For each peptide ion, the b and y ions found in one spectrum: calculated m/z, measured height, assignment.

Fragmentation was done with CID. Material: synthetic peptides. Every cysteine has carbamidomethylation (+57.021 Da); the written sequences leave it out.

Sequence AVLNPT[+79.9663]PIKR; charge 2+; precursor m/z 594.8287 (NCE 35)
171.113;4 [b2]
175.119;6 [y1]
284.197;13 [b3]
303.214;7 [y2]
347.686;16 [y5^2]
396.212;27 [y6^2]
398.240;27 [b4]
416.298;2 [y3]
453.234;33 [y7^2]
495.293;13 [b5]
507.773;3 [b9^2]
509.776;91 [y8^2]
513.351;51 [y4]
559.310;13 [y9^2]
676.307;6 [b6]
694.365;17 [y5]
773.359;4 [b7]
791.418;100 [y6]
886.443;3 [b8]
905.460;16 [y7]
1014.538;6 [b9]
1018.544;7 [y8]

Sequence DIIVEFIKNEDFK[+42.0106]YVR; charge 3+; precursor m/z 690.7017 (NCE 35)
229.118;10 [b2]
274.187;6 [y2]
304.182;3 [y4^2]
342.202;17 [b3]
377.716;8 [y5^2]
435.229;3 [y6^2]
437.251;30 [y3]
441.271;10 [b4]
479.784;1 [b8^2]
499.751;1 [y7^2]
536.805;2 [b9^2]
556.772;2 [y8^2]
570.313;8 [b5]
601.327;9 [b10^2]
607.356;20 [y4]
620.820;21 [y9^2]
658.840;11 [b11^2]
677.362;14 [y10^2]
717.382;7 [b6]
732.374;7 [b12^2]
750.896;30 [y11^2]
754.425;18 [y5]
815.417;59 [y12^2]
817.427;38 [b13^2]
830.466;16 [b7]
864.951;38 [y13^2]
869.452;10 [y6]
898.959;27 [b14^2]
921.493;100 [y14^2]
948.493;34 [b15^2]
958.561;3 [b8]
998.494;1 [y7]
1072.604;2 [b9]
1112.537;3 [y8]
1201.646;2 [b10]
1316.673;5 [b11]
1463.742;1 [b12]

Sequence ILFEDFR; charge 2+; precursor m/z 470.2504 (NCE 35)
227.175;30 [b2]
322.187;13 [y2]
357.166;8 [y5^2]
374.244;4 [b3]
413.708;2 [y6^2]
437.214;4 [y3]
503.286;1 [b4]
566.257;10 [y4]
618.313;8 [b5]
713.325;100 [y5]
826.409;4 [y6]

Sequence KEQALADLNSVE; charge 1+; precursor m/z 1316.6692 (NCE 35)
457.241;1 [b4]
570.325;9 [b5]
641.362;16 [b6]
756.389;40 [b7]
860.436;2 [y8]
869.473;29 [b8]
931.473;3 [y9]
983.516;24 [b9]
1059.532;4 [y10]
1070.548;20 [b10]
1169.616;100 [b11]
1188.574;2 [y11]

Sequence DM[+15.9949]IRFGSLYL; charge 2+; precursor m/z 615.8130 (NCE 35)
263.070;3 [b2]
295.165;17 [y2]
376.154;2 [b3]
408.249;2 [y3]
468.734;10 [b8^2]
495.281;2 [y4]
532.255;11 [b4]
550.266;100 [b9^2]
552.303;2 [y5]
558.299;1 [y9^2]
679.323;3 [b5]
699.371;7 [y6]
736.345;4 [b6]
823.377;7 [b7]
855.472;6 [y7]
936.461;52 [b8]
968.556;4 [y8]
1099.524;7 [b9]

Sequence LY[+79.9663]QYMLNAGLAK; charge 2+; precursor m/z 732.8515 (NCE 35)
218.150;3 [y2]
331.234;4 [y3]
343.713;3 [y7^2]
357.121;42 [b2]
388.255;16 [y4]
409.234;2 [y8^2]
459.293;24 [y5]
485.180;51 [b3]
554.795;3 [y10^2]
573.336;83 [y6]
648.243;48 [b4]
676.309;10 [y11^2]
686.420;100 [y7]
779.283;41 [b5]
817.460;87 [y8]
892.367;41 [b6]
980.523;86 [y9]
1006.410;11 [b7]
1077.448;12 [b8]
1108.582;71 [y10]
1134.469;4 [b9]
1247.553;12 [b10]
1318.590;12 [b11]
1351.612;4 [y11]

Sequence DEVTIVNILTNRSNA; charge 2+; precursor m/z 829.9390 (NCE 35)
245.077;5 [b2]
291.130;12 [y3]
344.145;9 [b3]
444.749;2 [y8^2]
445.193;12 [b4]
447.231;30 [y4]
501.770;1 [y9^2]
551.304;2 [y10^2]
558.277;21 [b5]
561.274;48 [y5]
607.846;3 [y11^2]
657.345;37 [b6]
658.370;20 [y12^2]
662.322;100 [y6]
684.878;88 [b12^2]
707.904;16 [y13^2]
728.394;29 [b13^2]
771.388;37 [b7]
772.426;22 [y14^2]
775.406;90 [y7]
785.415;99 [b14^2]
884.472;51 [b8]
888.490;19 [y8]
997.556;48 [b9]
1002.533;99 [y9]
1098.604;22 [b10]
1101.601;73 [y10]
1212.647;13 [b11]
1214.685;15 [y11]
1315.733;17 [y12]
1368.748;59 [b12]
1414.801;1 [y13]
1455.780;29 [b13]

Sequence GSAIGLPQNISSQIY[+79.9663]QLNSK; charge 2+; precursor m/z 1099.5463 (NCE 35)
348.188;2 [y3]
386.203;2 [b5]
461.272;4 [y4]
499.287;6 [b6]
589.330;6 [y5]
724.399;2 [b8]
801.880;2 [y13^2]
832.360;27 [y6]
838.442;2 [b9]
850.406;100 [y14^2]
906.948;13 [y15^2]
935.459;27 [y16^2]
945.444;9 [y7]
951.526;12 [b10]
992.001;12 [y17^2]
1027.520;7 [y18^2]
1038.558;6 [b11]
1073.503;2 [y8]
1125.590;1 [b12]
1160.535;16 [y9]
1247.567;50 [y10]
1253.648;4 [b13]
1360.651;9 [y11]
1366.733;8 [b14]
1474.694;12 [y12]
1609.762;5 [b15]
1699.805;75 [y14]
1737.821;4 [b16]
1850.905;4 [b17]
1869.911;4 [y16]
1964.948;3 [b18]

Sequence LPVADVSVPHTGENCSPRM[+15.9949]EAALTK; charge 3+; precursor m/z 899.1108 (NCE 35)
381.250;2 [b4]
496.277;4 [b5]
503.319;1 [y5]
595.345;4 [b6]
651.838;1 [b13^2]
682.377;3 [b7]
697.332;3 [y12^2]
779.397;2 [y7]
781.445;7 [b8]
790.364;4 [y14^2]
832.391;2 [b16^2]
840.888;7 [y15^2]
878.498;17 [b9]
880.917;3 [b17^2]
909.417;2 [y16^2]
957.943;100 [y17^2]
958.968;43 [b18^2]
1007.478;11 [y18^2]
1050.994;32 [y19^2]
1100.528;15 [y20^2]
1116.605;1 [b11]
1158.041;14 [y21^2]
1168.044;2 [b22^2]
1193.560;16 [y22^2]
1224.586;4 [b23^2]
1243.094;10 [y23^2]
1275.110;2 [b24^2]